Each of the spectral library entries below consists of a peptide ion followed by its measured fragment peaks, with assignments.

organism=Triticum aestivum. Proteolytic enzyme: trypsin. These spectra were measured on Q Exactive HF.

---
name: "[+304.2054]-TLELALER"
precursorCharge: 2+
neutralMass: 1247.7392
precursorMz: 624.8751
MZ: [101.071, 110.071, 136.075, 141.093, 141.102, 143.099, 145.100, 145.109, 147.109, 158.092, 159.104, 161.110, 163.111, 169.096, 175.119, 201.184, 203.183, 219.194, 221.194, 227.102, 272.172, 299.138, 305.210, 343.081, 343.708, 367.080, 376.248, 388.247, 406.254, 408.248, 451.315, 461.337, 470.953, 488.283, 489.331, 519.342, 552.360, 562.348, 579.373, 601.366, 615.870, 617.389, 648.383, 676.433, 686.410, 694.399, 704.422, 730.409, 761.469, 823.495, 832.506, 833.479, 843.492, 851.490, 857.462, 944.537, 986.557, 1014.555, 1030.558, 1086.631, 1088.627, 1102.632, 1104.643, 1106.644]
ab: [6, 5, 100, 8, 9, 7, 10, 7, 6, 5, 5, 5, 5, 6, 34, 35, 16, 20, 10, 4, 5, 5, 13, 6, 10, 4, 27, 5, 6, 5, 25, 4, 5, 5, 20, 5, 5, 10, 9, 14, 8, 15, 13, 5, 24, 10, 19, 8, 6, 9, 9, 8, 14, 17, 7, 59, 5, 6, 7, 4, 4, 9, 10, 10]
assignment: [null, null, null, null, null, null, null, null, null, "y1-NH3+", null, null, null, null, "y1+", null, null, null, null, null, null, null, "intact tag", null, null, null, null, null, null, null, null, null, null, "y4+", null, "b2+", null, null, null, "y5+", "parent-H2O++", null, "b3+", null, null, null, null, "y6+", "b4+", null, "b5+", null, "y7+", null, null, null, null, null, null, null, null, null, null, null]
Match probability: 99%

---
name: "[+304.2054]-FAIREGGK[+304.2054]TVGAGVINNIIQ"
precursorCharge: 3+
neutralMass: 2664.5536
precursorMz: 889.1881
MZ: [106.056, 130.050, 141.093, 145.109, 147.076, 147.109, 184.071, 200.140, 201.183, 203.183, 221.194, 228.133, 229.092, 233.131, 260.160, 303.297, 304.168, 342.175, 452.275, 518.321, 618.030, 618.693, 631.406, 640.727, 642.054, 642.385, 651.383, 689.079, 726.759, 727.093, 745.453, 755.778, 759.432, 764.775, 765.109, 788.126, 793.803, 802.798, 834.499, 858.422, 858.526, 859.533, 863.005, 884.526, 898.527, 899.025, 918.522, 927.041, 949.427, 957.597, 958.602, 962.570, 976.574, 981.039, 995.059, 1033.106, 1033.615, 1037.056, 1090.129, 1139.143, 1147.163, 1189.698, 1203.698, 1783.182]
ab: [7, 33, 16, 7, 69, 12, 9, 7, 16, 30, 12, 11, 9, 8, 33, 11, 9, 18, 17, 9, 9, 10, 8, 8, 7, 12, 17, 18, 10, 47, 13, 11, 12, 15, 100, 7, 15, 20, 12, 8, 13, 22, 13, 13, 9, 11, 11, 31, 8, 13, 17, 14, 40, 8, 11, 10, 16, 10, 20, 10, 49, 9, 11, 7]
assignment: [null, "y1-NH3+", null, null, "y1+", null, null, null, null, null, null, "internal VGA", null, null, "y2+", null, null, "internal INN", "b1+", null, null, null, null, null, null, null, null, null, null, null, null, null, null, null, null, null, null, null, "b10++", null, null, null, "b11++", null, "b12++", "b12++ iso1", "b13-NH3++", "b13++", null, null, null, null, "b14++", null, null, "b15++", "b15++ iso1", null, "b16++", null, "b17++", null, "b18++", null]
Match probability: 99%